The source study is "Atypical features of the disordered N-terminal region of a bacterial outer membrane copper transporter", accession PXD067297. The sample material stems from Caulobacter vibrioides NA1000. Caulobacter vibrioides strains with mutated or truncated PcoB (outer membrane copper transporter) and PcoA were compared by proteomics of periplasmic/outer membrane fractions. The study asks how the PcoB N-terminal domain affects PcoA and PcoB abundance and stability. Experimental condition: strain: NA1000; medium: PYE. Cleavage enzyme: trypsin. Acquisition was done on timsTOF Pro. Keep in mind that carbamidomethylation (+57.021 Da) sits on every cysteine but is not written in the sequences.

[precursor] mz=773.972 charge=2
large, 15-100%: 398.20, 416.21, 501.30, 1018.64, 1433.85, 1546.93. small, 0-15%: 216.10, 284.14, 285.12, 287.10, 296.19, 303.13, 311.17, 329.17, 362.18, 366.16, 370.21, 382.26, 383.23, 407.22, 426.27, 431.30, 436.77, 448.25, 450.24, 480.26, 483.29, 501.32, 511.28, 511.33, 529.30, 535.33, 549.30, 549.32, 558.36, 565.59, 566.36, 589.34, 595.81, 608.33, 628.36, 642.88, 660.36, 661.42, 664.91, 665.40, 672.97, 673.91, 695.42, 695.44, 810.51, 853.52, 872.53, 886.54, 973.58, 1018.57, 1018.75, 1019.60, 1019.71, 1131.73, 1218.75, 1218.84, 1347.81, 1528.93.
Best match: LSQSIPLLHQALVK
Certainty: firm
Next best: none
PTMs: none
Formula: C71H123N19O19
Share of listed intensity explained: 71%
Bonds covered: 7 of 13
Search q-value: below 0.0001
Protein match: Small ribosomal subunit protein uS2 (rpsB, B8GWS3)
Position in protein: 45-58
Measured neutral mass: 1545.929 Da
Order taken from the database: P6-L8, Q10-K14
Peak identities: 216.10 internal SQ; 311.17 b3-H2O; 398.20 b4-H2O; 416.21 b4; 501.30 a5; 511.28 b5-H2O; 529.30 b5; 558.36 y5; 566.36 y10++; 608.33 b6-H2O; 664.91 y12-H2O++; 665.40 y12-NH3++; 673.91 y12++; 695.42 y6; 1018.64 y9; 1131.73 y10; 1218.75 y11; 1433.85 y13; 1546.93 precursor